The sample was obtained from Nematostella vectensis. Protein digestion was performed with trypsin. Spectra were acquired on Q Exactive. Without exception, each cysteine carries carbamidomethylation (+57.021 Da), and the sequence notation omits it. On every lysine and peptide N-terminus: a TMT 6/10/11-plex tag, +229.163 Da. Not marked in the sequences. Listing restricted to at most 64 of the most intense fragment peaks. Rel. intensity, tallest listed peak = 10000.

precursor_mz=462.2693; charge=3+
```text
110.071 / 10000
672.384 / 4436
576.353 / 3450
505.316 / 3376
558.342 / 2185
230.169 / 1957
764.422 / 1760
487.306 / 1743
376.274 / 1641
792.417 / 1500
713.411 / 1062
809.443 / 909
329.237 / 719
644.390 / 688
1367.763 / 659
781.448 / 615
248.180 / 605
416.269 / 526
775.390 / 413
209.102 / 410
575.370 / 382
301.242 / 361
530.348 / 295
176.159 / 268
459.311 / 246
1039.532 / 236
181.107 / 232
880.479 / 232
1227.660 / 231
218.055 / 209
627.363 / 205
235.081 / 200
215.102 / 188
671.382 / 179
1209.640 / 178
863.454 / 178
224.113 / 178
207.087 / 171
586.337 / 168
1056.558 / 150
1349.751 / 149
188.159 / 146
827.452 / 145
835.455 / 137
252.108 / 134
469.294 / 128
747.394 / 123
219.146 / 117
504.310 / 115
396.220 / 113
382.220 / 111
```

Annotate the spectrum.
- immonium H, 110.07
- internal-HA-CO, 181.11
- internal-HA, 209.10
- internal-NH-CO, 224.11
- whole tag, 230.17
- internal-NH, 252.11
- a1+, 301.24
- b1+, 329.24
- y1+, 376.27
- b6-H2O++, 396.22
- b2+, 416.27
- a3+, 459.31
- b3-H2O+, 469.29
- b3+, 487.31
- y2+, 505.32
- a4+, 530.35
- b4+, 558.34
- y3+, 576.35
- a5+, 644.39
- b5+, 672.38
- y4+, 713.41
- a6+, 781.45
- b6-NH3+, 792.42
- b6+, 809.44
- y5+, 827.45
- b7-NH3+, 863.45
- b7+, 880.48
- y8-NH3+, 1039.53
- y8+, 1056.56

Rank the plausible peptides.
VSAANHAEK
Match probability: 99%
Could also be: -

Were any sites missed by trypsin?
Zero.

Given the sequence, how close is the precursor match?
Using the theoretical m/z of 462.2698, one obtains an error of -1.1 ppm.

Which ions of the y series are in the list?
y1, y2, y3, y4, y5 and y8.

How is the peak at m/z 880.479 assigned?
At m/z 880.479: b7+, corresponding to the first 7 residues (VSAANHA), charge 1+.